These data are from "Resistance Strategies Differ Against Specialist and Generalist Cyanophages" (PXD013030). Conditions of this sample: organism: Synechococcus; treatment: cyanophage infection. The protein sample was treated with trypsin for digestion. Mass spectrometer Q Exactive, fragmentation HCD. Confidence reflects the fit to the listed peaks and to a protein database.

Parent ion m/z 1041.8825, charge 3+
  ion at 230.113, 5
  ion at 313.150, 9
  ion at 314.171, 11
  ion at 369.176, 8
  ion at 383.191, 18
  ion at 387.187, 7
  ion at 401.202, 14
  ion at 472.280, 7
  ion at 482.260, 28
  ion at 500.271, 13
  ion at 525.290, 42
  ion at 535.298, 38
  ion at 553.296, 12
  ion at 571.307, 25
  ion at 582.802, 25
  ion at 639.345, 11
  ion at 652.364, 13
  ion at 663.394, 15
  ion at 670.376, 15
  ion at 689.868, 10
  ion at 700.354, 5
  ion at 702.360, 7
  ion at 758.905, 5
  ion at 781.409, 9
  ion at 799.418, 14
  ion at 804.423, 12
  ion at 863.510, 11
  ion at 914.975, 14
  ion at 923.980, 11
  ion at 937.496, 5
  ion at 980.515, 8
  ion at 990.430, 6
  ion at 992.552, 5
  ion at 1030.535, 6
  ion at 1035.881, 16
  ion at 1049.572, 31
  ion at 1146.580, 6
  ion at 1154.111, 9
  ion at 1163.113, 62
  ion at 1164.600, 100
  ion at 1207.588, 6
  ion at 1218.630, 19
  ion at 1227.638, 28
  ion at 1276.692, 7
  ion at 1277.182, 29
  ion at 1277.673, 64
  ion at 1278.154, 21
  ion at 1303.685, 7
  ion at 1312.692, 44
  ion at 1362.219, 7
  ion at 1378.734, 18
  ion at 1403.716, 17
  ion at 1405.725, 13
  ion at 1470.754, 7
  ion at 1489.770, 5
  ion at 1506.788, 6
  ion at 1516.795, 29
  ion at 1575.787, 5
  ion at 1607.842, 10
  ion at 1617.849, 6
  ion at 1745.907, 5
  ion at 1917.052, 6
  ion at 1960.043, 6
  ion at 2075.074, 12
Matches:
- AIESVAVEPSHSPVITQTIN[Deamidated]GETVKPGPHK: very strong, 99%
Formula: C137H223N37O46 | Theoretical neutral mass: 3122.6248 Da | Mass error: +0.3 ppm | Bond coverage: 18 of 29 | Precursor neutral mass: 3122.626 Da | Residues the ladder does not order: A1-E3, P9-S12, P13-V14, T23-V24, P26-K30
Explained peaks: {"int. TQ": 230.113, "b3": 314.171, "b4-H2O": 383.191, "int. ESVA": 387.187, "b4": 401.202, "b5-H2O": 482.260, "b5": 500.271, "y10^2+": 525.290, "y5": 535.298, "b6-H2O": 553.296, "b6": 571.307, "y11^2+": 582.802, "y12^2+": 639.345, "b7-H2O": 652.364, "y6": 663.394, "b7": 670.376, "y13^2+": 689.868, "b14^2+": 702.360, "b15^2+": 758.905, "b8-H2O": 781.409, "b8": 799.418, "y15^2+": 804.423, "y8": 863.510, "b18-H2O^2+": 914.975, "b18^2+": 923.980, "y27^3+": 937.496, "b19^2+": 980.515, "y9": 992.552, "precursor-H2O^3+": 1035.881, "y10": 1049.572, "y11-H2O": 1146.580, "y22-H2O^2+": 1154.111, "y22^2+": 1163.113, "y11": 1164.600, "b12": 1207.588, "y23-H2O^2+": 1218.630, "y23^2+": 1227.638, "y12": 1277.673, "y25-H2O^2+": 1303.685, "y25^2+": 1312.692, "y26^2+": 1362.219, "y13": 1378.734, "b14": 1403.716, "y27^2+": 1405.725, "y14-NH3": 1489.770, "y14": 1506.788, "b15": 1516.795, "y15": 1607.842, "b16": 1617.849, "b17": 1745.907, "y18": 1917.052, "b19": 1960.043, "b20": 2075.074}